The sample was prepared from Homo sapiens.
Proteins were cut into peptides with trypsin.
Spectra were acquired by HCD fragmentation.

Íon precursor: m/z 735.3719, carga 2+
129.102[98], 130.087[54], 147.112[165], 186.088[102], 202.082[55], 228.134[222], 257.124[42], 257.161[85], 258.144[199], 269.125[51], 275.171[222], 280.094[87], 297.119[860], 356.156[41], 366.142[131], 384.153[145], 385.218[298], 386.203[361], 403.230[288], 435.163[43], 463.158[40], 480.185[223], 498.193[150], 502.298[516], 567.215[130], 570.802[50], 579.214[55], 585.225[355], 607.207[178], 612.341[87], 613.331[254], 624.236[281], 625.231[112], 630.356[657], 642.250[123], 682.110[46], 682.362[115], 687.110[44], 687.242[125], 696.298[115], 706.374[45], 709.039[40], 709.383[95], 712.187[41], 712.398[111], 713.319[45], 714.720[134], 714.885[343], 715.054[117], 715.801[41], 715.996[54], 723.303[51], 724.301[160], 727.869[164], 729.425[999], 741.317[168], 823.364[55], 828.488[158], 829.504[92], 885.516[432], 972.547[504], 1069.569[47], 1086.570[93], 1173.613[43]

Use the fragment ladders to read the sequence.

Precursor m/z = 735.3719, charge = 2+, neutral mass = 1468.729 Da.

In the y series, reading runs from the C-terminus and begins at water plus a proton (19.018):
y1 147.112: +128.094 = K
y2 275.171: +128.059 = Q
y3 403.230: +128.059 = Q
y4 502.298: +99.068 = V
y5 630.356: +128.058 = Q
y6 729.425: +99.069 = V
y7 828.488: +99.063 = V
y8 885.516: +57.028 = G
y9 972.547: +87.031 = S
y11 1173.613: +201.066 = possibly N + S (order not shown)
MH+ exceeds the last y ion by 296.12, corresponding to an open gap

b series read N-terminus first; origin at a proton (1.007):
b(n) 297.119: +296.112 = an open gap
b(n) 384.153: +87.034 = S
b(n) 498.193: +114.040 = N
b(n) 585.225: +87.032 = S
b(n) 642.250: +57.025 = G
b(n) 741.317: +99.067 = V

Putting the steps together: [gap 296.112]SNSGVVQVQQK. This is not a full sequence.

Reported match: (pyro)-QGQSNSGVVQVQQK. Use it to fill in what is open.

(pyro)-QGQ accounts for the 296.112 gap (calc. 296.112).
Peptide mass: 1468.727 Da (calculated).

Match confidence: 99%
Fragment annotation:
729.425  y6
297.119  b3
630.356  y5
502.298  y4
972.547  y9
885.516  y8
386.203  y3-NH3
585.225  b6
385.218  y3-H2O
403.230  y3
624.236  b7-H2O
613.331  y5-NH3
480.185  b5-H2O
228.134  internal VQ
275.171  y2
258.144  y2-NH3
741.317  b8
147.112  y1
828.488  y7
498.193  b5
384.153  b4
366.142  b4-H2O
567.215  b6-H2O
642.250  b7
712.398  y6-NH3
186.088  internal GQ
129.102  y1-H2O
280.094  b3-NH3
257.161  y2-H2O
202.082  internal SN
823.364  b9-NH3
130.087  y1-NH3
269.125  a3
723.303  b8-H2O
1069.569  y10-NH3
713.319  a8
1173.613  y11
257.124  internal QQ
356.156  a4